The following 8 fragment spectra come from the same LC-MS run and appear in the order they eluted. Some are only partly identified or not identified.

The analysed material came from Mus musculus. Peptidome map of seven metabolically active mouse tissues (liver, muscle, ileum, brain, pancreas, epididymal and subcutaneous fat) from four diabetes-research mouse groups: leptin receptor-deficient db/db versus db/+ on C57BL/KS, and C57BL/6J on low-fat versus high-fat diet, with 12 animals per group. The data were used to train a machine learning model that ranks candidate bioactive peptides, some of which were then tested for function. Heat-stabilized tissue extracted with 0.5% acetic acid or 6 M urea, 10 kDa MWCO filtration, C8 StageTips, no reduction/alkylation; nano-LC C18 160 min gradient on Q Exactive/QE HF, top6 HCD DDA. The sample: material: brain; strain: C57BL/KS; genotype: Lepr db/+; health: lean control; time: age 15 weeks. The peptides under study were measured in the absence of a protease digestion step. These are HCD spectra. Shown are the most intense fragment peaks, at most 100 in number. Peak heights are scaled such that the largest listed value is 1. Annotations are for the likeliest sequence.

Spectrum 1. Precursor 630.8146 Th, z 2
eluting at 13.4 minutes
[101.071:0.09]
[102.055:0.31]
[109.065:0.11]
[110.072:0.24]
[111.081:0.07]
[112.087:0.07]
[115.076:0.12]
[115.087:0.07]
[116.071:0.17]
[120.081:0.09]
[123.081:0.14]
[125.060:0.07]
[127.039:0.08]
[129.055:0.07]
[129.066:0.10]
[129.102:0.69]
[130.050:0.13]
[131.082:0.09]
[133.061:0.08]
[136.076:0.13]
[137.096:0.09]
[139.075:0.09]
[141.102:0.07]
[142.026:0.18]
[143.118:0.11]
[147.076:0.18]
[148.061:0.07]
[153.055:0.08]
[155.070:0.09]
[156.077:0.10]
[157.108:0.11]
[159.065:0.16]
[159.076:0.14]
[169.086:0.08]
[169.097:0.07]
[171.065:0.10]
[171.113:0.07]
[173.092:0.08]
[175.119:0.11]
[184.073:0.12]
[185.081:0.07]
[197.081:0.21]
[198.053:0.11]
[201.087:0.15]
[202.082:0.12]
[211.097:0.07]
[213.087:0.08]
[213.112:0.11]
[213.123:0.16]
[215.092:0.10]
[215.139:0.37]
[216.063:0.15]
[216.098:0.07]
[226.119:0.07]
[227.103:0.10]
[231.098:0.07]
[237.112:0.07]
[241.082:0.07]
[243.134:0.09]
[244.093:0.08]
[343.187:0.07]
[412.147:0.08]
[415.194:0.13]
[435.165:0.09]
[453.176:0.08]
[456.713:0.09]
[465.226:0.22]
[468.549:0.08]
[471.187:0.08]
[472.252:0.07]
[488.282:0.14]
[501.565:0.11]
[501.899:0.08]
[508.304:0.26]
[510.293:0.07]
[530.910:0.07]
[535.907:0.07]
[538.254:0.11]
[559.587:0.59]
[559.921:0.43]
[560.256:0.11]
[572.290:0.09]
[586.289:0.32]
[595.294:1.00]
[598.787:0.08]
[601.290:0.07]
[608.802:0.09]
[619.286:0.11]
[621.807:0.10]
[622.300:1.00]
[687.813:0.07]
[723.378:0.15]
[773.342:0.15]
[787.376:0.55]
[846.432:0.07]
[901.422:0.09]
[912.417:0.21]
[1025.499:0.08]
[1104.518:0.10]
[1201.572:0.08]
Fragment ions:
imm(Q): 101.07
imm(E): 102.06
imm(R-17): 112.09
y2-18: 201.09
b3: 415.19
b7-17^2: 456.71
b7^2: 465.23
y4: 488.28
b9^2: 586.29
p-18^2: 621.81
p-17^2: 622.30
b6: 773.34
y7: 846.43
b7-17: 912.42
b8-17: 1025.50
y9: 1104.52
Peptide candidates: {"REEQTERLEA": 0.95}
Chemical formula: C50H85N17O21 | Intensity explained: 22% | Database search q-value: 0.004 | Protein match: Clathrin light chain A (Clta, O08585) | Protein positions: 113-122

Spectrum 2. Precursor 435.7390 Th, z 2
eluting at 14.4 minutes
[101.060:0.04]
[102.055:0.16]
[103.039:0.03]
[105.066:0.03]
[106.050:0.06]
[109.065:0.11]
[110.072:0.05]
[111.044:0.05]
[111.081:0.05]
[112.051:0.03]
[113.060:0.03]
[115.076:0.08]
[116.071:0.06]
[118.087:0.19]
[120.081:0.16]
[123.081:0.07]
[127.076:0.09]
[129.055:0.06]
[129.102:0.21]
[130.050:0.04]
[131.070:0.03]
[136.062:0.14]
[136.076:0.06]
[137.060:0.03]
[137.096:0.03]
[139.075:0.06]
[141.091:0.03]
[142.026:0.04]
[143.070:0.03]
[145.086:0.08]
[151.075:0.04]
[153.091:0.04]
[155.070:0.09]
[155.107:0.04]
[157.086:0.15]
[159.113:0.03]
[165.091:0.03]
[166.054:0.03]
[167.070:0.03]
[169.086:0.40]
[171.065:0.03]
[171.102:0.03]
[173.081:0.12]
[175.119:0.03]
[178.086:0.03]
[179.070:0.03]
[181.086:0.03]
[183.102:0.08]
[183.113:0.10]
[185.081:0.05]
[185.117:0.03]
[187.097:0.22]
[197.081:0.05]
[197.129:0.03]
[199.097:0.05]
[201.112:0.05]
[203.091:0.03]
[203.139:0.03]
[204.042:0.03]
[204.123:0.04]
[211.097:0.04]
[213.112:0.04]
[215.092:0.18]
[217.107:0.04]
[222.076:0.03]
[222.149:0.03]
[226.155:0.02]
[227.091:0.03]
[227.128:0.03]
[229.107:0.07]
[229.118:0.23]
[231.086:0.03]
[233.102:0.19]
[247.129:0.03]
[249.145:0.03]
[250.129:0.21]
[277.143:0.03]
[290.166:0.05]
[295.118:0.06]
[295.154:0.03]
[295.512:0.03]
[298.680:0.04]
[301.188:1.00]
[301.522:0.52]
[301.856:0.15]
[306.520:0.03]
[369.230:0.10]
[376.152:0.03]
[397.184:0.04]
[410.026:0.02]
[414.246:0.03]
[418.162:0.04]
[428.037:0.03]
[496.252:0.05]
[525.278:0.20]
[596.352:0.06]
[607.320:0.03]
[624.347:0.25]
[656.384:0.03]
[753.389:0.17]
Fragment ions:
imm(E): 102.06
y1: 118.09
b2: 226.16
y2-18: 229.12
y2: 247.13
b6: 525.28
a7: 596.35
b7-17: 607.32
b7: 624.35
b8: 753.39
Peptide candidates: {"KPGGGQVEV": 0.70}

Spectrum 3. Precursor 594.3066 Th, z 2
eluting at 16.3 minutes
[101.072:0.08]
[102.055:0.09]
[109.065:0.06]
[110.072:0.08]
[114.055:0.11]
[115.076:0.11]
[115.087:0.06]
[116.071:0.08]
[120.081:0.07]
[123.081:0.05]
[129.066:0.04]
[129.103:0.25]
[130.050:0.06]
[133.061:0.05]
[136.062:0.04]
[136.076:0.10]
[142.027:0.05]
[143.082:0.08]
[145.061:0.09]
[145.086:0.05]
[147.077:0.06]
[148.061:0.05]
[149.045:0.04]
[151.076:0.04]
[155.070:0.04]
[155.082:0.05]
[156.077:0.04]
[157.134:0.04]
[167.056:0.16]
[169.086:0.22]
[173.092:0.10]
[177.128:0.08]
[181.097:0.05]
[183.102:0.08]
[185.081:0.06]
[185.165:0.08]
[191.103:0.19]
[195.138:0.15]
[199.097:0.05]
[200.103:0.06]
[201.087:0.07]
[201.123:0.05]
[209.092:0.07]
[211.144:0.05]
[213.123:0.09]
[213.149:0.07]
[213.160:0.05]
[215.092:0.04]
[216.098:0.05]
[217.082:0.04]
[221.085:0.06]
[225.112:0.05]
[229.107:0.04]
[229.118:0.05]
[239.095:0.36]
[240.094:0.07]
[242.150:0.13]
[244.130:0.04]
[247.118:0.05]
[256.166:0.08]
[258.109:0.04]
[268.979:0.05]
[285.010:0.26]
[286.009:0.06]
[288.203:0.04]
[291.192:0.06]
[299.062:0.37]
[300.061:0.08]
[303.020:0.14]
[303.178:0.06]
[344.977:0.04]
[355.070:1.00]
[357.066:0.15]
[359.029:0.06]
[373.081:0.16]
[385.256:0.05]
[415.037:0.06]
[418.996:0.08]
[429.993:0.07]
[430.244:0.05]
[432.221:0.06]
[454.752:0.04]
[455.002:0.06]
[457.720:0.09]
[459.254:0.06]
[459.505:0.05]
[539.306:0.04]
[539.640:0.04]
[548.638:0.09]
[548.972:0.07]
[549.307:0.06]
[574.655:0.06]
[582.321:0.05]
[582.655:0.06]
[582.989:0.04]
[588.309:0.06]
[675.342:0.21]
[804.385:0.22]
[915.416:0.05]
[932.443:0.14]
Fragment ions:
imm(Q): 101.07
imm(E): 102.06
a2: 115.09
y1-18: 129.07
y1-17: 130.05
b2: 143.08
y1: 147.08
b3: 256.17
y2: 303.18
y3: 432.22
y8-18^2: 457.72
y5: 588.31
y6: 675.34
y7: 804.39
y8-17: 915.42
y8: 932.44
Peptide candidates: {"AAIQESGVERQ": 0.90}
Chemical formula: C48H82N16O19 | Intensity explained: 16% | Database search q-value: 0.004 | Protein match: Proteasome subunit beta type-6 (Psmb6, Q60692) | Protein positions: 210-220

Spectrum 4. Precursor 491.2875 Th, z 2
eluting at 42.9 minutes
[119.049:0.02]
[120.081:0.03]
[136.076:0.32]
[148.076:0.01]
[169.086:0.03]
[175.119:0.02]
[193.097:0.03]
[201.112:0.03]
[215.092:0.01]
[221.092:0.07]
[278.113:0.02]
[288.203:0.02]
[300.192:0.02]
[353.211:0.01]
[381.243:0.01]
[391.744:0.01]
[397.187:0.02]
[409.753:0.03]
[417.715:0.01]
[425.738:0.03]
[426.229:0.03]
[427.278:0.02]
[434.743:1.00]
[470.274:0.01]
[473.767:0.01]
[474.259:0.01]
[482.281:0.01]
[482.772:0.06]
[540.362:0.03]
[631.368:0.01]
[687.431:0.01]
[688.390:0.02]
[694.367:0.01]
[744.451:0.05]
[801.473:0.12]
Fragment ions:
imm(F): 120.08
imm(Y): 136.08
a2: 193.10
b2: 221.09
b3: 278.11
y2: 288.20
y6^2: 381.24
y7^2: 409.75
b7^2: 425.74
y3-17: 427.28
p-18^2: 482.28
p-17^2: 482.77
y4-17: 540.36
y5-17: 687.43
b6: 694.37
y6-17: 744.45
y7-17: 801.47
Peptide candidates: {"YGGFLRRI": 0.90}
Chemical formula: C46H72N14O10 | Intensity explained: 41% | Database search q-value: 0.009 | Protein match: Proenkephalin-B (Pdyn, O35417) | Protein positions: 202-209

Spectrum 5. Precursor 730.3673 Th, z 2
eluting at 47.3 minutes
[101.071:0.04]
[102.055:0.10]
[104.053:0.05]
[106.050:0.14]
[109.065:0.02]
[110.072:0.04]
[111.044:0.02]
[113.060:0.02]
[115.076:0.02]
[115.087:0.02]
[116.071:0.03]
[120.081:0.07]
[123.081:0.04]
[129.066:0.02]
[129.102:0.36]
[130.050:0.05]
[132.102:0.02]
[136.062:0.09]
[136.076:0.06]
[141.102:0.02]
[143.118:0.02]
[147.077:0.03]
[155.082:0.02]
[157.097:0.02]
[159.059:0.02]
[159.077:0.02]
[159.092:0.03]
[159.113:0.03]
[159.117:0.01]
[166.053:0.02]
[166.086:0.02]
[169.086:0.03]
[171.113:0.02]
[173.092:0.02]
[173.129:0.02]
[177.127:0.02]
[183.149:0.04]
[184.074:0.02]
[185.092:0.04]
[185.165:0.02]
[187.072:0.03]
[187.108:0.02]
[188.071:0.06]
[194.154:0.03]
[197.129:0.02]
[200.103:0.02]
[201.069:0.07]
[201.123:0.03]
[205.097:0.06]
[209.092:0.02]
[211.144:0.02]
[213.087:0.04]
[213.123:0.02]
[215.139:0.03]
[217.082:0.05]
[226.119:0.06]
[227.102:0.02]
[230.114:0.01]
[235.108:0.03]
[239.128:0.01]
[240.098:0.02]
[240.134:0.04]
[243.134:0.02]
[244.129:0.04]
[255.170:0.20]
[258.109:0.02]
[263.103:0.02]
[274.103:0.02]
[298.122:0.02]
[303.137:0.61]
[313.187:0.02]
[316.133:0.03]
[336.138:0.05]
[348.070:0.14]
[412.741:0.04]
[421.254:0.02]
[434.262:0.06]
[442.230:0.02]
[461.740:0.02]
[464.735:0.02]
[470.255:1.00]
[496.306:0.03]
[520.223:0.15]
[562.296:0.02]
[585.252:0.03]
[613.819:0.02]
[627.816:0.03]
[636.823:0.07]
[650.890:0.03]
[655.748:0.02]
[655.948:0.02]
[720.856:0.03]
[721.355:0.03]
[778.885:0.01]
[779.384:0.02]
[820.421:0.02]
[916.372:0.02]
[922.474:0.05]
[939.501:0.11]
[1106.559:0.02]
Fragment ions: no assignments
Peptide candidates: unassigned

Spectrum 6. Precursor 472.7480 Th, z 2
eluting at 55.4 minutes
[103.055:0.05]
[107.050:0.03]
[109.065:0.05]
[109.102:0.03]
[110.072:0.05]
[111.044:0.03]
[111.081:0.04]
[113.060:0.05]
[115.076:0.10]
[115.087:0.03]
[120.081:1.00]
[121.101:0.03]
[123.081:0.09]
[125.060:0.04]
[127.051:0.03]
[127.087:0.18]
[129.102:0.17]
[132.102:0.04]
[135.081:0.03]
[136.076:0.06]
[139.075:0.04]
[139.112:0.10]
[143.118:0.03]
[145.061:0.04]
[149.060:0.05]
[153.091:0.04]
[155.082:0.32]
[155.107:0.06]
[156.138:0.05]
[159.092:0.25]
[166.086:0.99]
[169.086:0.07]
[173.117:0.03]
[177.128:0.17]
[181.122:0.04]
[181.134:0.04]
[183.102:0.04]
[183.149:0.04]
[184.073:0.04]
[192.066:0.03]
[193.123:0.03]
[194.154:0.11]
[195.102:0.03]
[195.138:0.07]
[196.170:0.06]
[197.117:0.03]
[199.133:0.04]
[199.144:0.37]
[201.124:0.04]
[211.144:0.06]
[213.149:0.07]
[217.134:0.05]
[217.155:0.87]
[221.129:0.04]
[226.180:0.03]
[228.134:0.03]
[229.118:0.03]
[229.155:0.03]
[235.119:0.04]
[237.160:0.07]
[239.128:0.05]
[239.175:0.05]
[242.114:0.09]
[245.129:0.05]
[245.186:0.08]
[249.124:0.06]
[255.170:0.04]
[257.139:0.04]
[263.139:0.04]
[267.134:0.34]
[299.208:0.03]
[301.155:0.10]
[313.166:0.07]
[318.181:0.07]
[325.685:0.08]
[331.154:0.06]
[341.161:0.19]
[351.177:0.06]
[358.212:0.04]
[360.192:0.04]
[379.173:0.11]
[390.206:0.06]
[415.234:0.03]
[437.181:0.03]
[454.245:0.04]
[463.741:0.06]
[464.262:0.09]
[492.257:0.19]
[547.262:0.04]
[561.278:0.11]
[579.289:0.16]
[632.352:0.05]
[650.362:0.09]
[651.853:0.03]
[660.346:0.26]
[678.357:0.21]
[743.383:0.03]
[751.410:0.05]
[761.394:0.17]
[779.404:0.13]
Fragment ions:
imm(H): 110.07
imm(F): 120.08
b2-18: 127.05
b2: 145.06
y1: 166.09
b3: 242.11
y2-18: 249.12
y2: 267.13
a4: 351.18
b4: 379.17
b8^2: 390.21
p-18^2: 463.74
a5: 464.26
b5: 492.26
b6-18: 561.28
b6: 579.29
a7: 650.36
b7-18: 660.35
b7: 678.36
a8: 751.41
b8-18: 761.39
b8: 779.40
Peptide candidates: {"SGPHLSVTF": 0.98}
Chemical formula: C43H65N11O13 | Intensity explained: 43% | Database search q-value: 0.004 | Protein match: Membrane protein MLC1 (Mlc1, Q8VHK5) | Protein positions: 230-238

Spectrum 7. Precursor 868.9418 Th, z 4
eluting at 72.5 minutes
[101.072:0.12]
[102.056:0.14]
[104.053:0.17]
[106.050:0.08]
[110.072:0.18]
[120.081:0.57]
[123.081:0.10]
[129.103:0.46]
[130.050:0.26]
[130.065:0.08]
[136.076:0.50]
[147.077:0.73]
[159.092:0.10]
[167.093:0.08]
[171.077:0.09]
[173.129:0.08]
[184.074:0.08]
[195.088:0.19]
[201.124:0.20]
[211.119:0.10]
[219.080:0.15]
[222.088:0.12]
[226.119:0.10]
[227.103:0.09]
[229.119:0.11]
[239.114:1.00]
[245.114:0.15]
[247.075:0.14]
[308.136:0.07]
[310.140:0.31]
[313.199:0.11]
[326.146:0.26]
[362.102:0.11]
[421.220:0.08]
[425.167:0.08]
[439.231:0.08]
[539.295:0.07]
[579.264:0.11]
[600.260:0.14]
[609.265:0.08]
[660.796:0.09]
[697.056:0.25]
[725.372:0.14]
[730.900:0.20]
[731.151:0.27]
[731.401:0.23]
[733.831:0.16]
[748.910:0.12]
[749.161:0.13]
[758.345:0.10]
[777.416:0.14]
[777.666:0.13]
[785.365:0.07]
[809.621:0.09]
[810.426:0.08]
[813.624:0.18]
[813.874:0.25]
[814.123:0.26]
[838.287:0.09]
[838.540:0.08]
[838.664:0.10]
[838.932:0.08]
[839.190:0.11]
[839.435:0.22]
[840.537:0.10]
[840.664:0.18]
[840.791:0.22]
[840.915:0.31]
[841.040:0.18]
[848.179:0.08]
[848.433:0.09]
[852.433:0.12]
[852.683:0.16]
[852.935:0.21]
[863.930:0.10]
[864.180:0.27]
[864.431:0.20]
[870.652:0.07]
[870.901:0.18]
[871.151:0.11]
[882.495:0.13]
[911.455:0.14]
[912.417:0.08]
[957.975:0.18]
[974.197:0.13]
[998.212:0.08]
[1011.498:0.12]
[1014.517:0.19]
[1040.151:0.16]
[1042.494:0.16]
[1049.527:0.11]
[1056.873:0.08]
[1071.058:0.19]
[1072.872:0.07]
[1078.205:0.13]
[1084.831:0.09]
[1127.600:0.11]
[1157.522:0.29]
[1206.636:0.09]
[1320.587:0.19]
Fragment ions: no assignments
Peptide candidates: unidentified

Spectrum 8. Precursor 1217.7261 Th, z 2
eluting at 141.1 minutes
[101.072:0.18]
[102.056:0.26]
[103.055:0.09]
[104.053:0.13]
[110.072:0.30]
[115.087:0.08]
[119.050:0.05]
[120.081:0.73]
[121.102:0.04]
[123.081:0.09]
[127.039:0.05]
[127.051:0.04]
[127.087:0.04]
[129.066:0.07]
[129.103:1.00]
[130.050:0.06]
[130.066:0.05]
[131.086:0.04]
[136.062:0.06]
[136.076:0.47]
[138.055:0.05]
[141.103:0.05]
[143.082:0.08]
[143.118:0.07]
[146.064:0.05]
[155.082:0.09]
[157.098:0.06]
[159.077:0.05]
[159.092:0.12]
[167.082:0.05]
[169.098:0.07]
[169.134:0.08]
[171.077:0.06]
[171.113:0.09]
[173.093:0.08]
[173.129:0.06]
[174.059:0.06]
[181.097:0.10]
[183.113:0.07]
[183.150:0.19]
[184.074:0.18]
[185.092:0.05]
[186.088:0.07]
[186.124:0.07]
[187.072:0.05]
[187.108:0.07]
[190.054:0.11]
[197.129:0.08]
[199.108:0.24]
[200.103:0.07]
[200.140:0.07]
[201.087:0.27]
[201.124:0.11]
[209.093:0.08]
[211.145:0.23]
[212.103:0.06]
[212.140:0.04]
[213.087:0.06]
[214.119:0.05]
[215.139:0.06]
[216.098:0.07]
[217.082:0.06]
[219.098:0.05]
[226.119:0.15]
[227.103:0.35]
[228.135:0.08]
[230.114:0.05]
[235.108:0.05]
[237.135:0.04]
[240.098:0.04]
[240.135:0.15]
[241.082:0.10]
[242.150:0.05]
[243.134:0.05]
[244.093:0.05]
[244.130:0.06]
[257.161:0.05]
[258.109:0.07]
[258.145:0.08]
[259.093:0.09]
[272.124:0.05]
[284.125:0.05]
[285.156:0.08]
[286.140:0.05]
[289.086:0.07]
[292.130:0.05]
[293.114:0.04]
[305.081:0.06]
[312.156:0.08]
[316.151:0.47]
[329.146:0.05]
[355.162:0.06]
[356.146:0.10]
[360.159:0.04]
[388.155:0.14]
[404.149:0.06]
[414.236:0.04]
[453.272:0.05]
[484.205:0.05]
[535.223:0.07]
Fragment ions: no assignments
Peptide candidates: unknown